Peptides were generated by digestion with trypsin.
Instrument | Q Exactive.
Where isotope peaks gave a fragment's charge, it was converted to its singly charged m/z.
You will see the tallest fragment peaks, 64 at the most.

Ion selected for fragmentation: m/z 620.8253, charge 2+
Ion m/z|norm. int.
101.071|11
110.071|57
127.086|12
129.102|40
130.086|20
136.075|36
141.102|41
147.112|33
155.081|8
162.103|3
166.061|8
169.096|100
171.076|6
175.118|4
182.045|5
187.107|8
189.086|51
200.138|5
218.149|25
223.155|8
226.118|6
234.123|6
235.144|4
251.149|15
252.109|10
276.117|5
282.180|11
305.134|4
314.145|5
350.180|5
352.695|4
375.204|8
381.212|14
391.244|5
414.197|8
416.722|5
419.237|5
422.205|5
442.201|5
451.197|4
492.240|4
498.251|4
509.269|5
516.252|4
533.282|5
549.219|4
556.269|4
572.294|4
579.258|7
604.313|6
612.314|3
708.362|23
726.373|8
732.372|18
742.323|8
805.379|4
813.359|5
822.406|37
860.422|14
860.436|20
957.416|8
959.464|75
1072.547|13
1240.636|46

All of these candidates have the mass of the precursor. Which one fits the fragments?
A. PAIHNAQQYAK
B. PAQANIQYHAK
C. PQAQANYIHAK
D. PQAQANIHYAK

A
b and y ions matched: 16 for A, 5 for B, 4 for C and 6 for D.

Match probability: 99%
Fragment assignments: 101.07: imm Q | 110.07: imm H | 129.10: y1-H2O | 130.09: y1-NH3 | 136.08: imm Y | 141.10: a2 | 147.11: y1 | 169.10: b2 | 200.14: y2-H2O | 218.15: y2 | 223.16: int. IH-CO | 251.15: int. IH | 252.11: int. HN | 282.18: b3 | 314.15: int. NAQ | 381.21: y3 | 391.24: a4 | 419.24: b4 | 422.21: b8-NH3++ | 442.20: int. NAQQ | 492.24: y4-NH3 | 509.27: y4 | 516.25: b5-NH3 | 533.28: b5 | 572.29: y10++ | 604.31: b6 | 612.31: precursor-NH3++ | 708.36: y6 | 732.37: b7 | 805.38: y7-NH3 | 822.41: y7 | 860.44: b8 | 959.46: y8 | 1072.55: y9 | 1240.64: precursor